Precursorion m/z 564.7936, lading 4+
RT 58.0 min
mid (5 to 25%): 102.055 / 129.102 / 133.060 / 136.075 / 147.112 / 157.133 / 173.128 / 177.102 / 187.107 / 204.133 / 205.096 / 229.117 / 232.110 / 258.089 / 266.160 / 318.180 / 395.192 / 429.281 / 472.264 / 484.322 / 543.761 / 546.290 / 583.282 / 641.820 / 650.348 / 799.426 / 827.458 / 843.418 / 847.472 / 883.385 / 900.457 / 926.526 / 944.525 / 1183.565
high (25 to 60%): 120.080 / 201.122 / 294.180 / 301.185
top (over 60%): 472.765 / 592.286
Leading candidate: LGFLDVESIVPC[+57.0215]C[+57.0215]SIHKPGK
Confidence: fairly confident
Mods: carbamidomethylation on C12 and carbamidomethylation on C13 | Elemental formula: C100H162N26O29S2 | Backbone bonds with an ion: 9 of 19 | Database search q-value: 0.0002 | Observed mass: 2255.145 Da | Specificity: one end was not made by the enzyme
Matched peaks: y(1) = 147.11, y(2) = 204.13, y(3) = 301.19, y(4) = 429.28, y(9)++ = 543.76, y(10) = 1183.57, y(10)++ = 592.29, y(10)+++ = 395.19, y(11)++ = 641.82, b(3) = 318.18, b(5) = 546.29, y(1)-H2O = 129.10, y(2)-NH3 = 187.11, y(10)-H2O++ = 583.28, b(8)-H2O = 843.42, int. SI-CO = 173.13, int. GF-CO = 177.10, int. SI = 201.12, int. GF = 205.10, int. LD = 229.12, int. PC[+57.0215] = 258.09, int. HK = 266.16, immonium E = 102.06, immonium F = 120.08

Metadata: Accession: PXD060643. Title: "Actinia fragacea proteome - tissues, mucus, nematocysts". Source species: Actinia fragacea. Conditions of this sample: extract: SDT buffer protein extract, trypsin digest. Protein cleavage by trypsin. Tandem mass spectra were obtained on Q Exactive HF.